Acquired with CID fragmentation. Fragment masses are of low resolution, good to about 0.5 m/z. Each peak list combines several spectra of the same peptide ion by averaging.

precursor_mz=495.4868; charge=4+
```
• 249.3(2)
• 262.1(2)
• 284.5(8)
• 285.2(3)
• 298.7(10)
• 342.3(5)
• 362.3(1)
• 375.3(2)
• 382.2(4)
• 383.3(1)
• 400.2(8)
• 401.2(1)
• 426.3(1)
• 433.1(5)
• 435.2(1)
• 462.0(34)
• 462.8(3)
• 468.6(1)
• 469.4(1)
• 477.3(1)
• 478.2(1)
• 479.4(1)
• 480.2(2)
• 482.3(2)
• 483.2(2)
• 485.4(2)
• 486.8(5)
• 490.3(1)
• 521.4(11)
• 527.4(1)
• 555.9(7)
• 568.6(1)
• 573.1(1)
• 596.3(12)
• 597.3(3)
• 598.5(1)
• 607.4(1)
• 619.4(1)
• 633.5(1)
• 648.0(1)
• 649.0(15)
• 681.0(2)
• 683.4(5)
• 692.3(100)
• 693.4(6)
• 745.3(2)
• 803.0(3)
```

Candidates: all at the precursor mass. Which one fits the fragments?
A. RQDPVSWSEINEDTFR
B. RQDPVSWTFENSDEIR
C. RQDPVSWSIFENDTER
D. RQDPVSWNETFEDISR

D, that is, RQDPVSWNETFEDISR. b and y ions matched: 11 for A, 14 for B, 12 for C and 20 for D.

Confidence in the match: 0.99
Explained peaks:
285.2 b2
298.7 b5++
342.3 b6++
375.3 y3
382.2 b3-H2O
383.3 b3-H2O M+1
400.2 b3
401.2 b3 M+1
483.2 b8-H2O++
555.9 y9++
596.3 b5
597.3 b5 M+1
649.0 y10++
683.4 b6
692.3 y11++
803.0 b13++